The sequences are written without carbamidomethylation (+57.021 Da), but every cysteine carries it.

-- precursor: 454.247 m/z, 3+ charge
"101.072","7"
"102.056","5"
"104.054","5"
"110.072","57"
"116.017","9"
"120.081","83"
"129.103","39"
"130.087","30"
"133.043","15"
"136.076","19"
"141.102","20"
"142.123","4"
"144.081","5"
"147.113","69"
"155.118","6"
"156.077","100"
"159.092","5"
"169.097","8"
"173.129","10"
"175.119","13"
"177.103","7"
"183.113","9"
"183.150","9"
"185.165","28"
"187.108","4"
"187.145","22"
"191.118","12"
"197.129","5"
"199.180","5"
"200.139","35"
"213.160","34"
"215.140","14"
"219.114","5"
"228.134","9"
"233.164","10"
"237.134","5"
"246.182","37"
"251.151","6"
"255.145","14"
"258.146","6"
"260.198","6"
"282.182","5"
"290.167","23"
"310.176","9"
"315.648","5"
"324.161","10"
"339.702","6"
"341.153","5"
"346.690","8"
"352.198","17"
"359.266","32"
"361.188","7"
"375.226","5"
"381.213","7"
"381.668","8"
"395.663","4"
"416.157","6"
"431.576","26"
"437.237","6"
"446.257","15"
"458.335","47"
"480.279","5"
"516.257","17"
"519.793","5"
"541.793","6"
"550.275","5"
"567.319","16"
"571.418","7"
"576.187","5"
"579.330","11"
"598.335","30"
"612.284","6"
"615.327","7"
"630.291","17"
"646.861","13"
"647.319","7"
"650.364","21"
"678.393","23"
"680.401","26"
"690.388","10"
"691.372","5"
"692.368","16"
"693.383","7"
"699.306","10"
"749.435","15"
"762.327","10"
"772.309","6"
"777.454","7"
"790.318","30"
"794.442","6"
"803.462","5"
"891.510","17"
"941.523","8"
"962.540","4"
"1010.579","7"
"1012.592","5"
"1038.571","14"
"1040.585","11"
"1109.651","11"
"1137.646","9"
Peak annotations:
ion	m/z
y1	147.11
y2	246.18
y3	359.27
y4	458.34
y5	571.42
b2	215.14
b3	352.20
b5	630.29
b5++	315.65
b6	790.32
b6++	395.66
y1-H2O	129.10
y1-NH3	130.09
b2-H2O	197.13
b5-H2O	612.28
b6-H2O	772.31
a2	187.15
a6	762.33
int HYD	416.16
int HYDC	576.19
imm H	110.07
imm C(cam)	133.04
imm Y	136.08
Best match: TLHYDCIVLVK 0.99
Elemental formula: C62H101N15O17S; Theoretical neutral mass: 1359.7221 Da; Bonds covered: 8 of 10; From protein: ADP-sugar pyrophosphatase (NUDT5, A0A8V0XJL0); Protein positions: 72-82

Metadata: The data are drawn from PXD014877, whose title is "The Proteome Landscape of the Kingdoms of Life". Sample conditions: organism: Gallus gallus; fraction: high-pH fraction 7. Proteolysis was carried out with trypsin. The spectra come from Q Exactive, and fragmentation was by HCD.